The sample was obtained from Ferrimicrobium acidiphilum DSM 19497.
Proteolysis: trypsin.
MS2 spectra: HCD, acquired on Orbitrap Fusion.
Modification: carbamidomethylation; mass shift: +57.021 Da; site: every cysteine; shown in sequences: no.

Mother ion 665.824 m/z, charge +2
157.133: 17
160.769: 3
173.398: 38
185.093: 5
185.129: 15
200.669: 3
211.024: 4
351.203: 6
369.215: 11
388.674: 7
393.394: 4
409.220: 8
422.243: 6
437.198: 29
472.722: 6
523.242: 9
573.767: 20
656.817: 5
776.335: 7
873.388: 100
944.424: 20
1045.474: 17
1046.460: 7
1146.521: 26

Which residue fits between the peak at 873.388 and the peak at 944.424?
Observed 71.036, residue mass 71.037, matched to alanine (A).

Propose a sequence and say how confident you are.
AITTAPHDDSFR
Confidence: 0.99

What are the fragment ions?
873.388: y7 | 437.198: y7 2+ | 1146.521: y10 | 573.767: y10 2+ | 944.424: y8 | 157.133: a2 | 1045.474: y9 | 185.129: b2 | 369.215: b4-H2O | 523.242: y9 2+ | 409.220: y3 | 776.335: y6 | 388.674: y6 2+ | 472.722: y8 2+ | 656.817: p-H2O 2+

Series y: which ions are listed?
y3, y6, y7, y8, y9 and y10.